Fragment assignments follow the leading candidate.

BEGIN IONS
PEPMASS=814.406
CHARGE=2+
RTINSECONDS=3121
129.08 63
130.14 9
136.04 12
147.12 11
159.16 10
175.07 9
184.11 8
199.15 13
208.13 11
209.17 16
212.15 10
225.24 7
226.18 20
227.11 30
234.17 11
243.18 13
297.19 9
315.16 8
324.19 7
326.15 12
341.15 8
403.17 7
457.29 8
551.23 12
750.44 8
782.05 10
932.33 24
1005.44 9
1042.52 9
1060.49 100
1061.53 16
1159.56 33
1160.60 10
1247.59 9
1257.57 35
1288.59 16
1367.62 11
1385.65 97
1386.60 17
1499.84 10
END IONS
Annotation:
129.08: y1-H2O
147.12: y1
225.24: b2-H2O
226.18: b2-NH3
234.17: y2
243.18: b2
551.23: b5-NH3
750.44: y6 or y13++
1042.52: y9-H2O
1060.49: y9
1061.53: y9 13C
1159.56: y10
1160.60: y10 13C
1247.59: b11
1288.59: y11
1367.62: y12-H2O
1385.65: y12
1386.60: y12 13C
1499.84: y13
Peptide matches: {"KNPEVPVNFAEFSK plus a sodium ion in place of a proton (+21.982 Da), site not determined": 0.90}
Protein match: High mobility group protein B3 (HMGB3, O15347); Organism: Homo sapiens; Observed mass: 1626.797 Da

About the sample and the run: The sample material stems from Homo sapiens. Experimental condition: run type: fraction series; strain: HCCLM3; material: cultured cells; health: hepatocellular carcinoma; medium: DMEM with 10% fetal bovine serum; extract: whole-cell lysate tryptic peptides, high-pH reversed-phase fractionated; fraction: 4. The protease here was trypsin. Measured on Q Exactive HF (HCD). MS2 resolution: low (0.5 m/z tolerance).